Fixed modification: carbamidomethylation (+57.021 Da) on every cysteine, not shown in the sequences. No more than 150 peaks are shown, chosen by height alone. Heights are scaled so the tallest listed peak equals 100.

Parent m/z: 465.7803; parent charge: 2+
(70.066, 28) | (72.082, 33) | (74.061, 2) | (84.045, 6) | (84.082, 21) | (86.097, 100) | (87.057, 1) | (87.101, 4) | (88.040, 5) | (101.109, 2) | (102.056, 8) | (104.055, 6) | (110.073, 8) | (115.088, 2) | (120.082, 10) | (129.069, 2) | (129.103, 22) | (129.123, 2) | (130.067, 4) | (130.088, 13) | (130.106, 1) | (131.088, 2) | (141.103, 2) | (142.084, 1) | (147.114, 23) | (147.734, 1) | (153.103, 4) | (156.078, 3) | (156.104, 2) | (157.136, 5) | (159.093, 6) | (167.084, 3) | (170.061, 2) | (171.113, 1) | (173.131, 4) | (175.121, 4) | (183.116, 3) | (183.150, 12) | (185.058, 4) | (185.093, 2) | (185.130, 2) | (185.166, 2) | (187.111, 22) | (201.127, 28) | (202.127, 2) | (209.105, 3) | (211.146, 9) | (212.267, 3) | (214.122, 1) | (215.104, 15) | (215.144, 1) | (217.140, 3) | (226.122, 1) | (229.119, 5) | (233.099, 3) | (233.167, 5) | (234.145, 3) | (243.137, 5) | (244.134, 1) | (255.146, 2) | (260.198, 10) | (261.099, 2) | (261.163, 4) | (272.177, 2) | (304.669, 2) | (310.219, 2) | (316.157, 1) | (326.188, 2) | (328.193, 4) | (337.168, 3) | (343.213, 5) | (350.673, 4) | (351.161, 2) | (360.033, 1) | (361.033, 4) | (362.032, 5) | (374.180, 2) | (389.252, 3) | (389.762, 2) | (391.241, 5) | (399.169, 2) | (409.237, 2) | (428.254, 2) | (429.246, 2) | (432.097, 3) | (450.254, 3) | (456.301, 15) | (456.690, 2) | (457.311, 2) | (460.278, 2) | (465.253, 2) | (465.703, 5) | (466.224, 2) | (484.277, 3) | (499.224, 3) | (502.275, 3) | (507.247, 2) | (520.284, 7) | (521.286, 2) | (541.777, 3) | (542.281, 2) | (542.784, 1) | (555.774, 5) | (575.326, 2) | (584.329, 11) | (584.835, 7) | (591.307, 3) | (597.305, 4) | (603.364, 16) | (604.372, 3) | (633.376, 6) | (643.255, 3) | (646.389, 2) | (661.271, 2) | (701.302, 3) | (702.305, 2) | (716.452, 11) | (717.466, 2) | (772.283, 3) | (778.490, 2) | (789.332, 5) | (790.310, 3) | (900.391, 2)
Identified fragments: {"175.121": "y1", "272.177": "y2", "343.213": "y3", "456.301": "y4", "603.364": "y5", "716.452": "y6", "215.104": "b2", "328.193": "b3", "255.146": "y2-NH3", "326.188": "y3-NH3", "88.040": "a1", "187.111": "a2", "157.136": "internal IA-CO", "185.130": "internal IA", "233.167": "internal LF-CO", "261.163": "internal LF", "70.066": "imm. P", "72.082": "imm. V", "86.097": "imm. L/I", "120.082": "imm. F", "87.101": "imm. L/I M+1", "604.372": "y5 M+1"}
Call: DVLFIAPR (fairly high)
Chemical formula: C44H71N11O11 | Monoisotopic mass: 929.5335 Da | Error: +13.5 ppm | Share of listed intensity explained: 42% | Cleavages seen: 6 of 7 | From protein: Nicastrin (NCSTN, Q92542) | Organism: Homo sapiens | Precursor neutral mass: 929.546 Da | Termini: one end was not made by the enzyme

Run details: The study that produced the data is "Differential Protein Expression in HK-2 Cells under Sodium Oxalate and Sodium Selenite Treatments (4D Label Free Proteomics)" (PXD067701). The sample originates from Homo sapiens. Enzymatic digestion was performed using trypsin. Acquired on Q Exactive with HCD.